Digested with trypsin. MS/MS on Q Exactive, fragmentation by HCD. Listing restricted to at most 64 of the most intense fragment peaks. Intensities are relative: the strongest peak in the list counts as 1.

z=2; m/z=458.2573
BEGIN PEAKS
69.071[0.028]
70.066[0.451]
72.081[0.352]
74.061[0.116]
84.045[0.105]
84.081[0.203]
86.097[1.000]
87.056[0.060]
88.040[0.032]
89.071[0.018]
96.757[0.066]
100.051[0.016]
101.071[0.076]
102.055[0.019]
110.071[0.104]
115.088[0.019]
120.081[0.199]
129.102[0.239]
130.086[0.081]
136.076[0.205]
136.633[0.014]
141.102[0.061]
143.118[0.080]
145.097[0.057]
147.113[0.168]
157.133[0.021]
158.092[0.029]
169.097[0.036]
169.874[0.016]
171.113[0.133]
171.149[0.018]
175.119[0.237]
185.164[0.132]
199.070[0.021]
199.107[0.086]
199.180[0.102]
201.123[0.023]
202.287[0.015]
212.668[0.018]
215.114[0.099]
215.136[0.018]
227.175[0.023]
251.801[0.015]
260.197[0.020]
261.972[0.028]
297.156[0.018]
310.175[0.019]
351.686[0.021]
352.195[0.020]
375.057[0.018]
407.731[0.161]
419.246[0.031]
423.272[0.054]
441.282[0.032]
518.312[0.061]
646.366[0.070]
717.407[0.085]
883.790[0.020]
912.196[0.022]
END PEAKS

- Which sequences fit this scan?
  TPAQVMIR
Match confidence: 99%

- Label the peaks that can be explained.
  {"immonium P": 70.066, "immonium V": 72.081, "a1": 74.061, "immonium Q-17": 84.045, "immonium L/I": 86.097, "immonium Q": 101.071, "int. PA-28": 141.102, "y1-17": 158.092, "int. PA": 169.097, "a2": 171.113, "y1": 175.119, "b2": 199.107, "int. PAQ": 297.156, "y7(2+)": 407.731, "y3": 419.246, "y4": 518.312, "y5": 646.366, "y6": 717.407}

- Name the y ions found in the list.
  y1, y3, y4, y5, y6 and y7.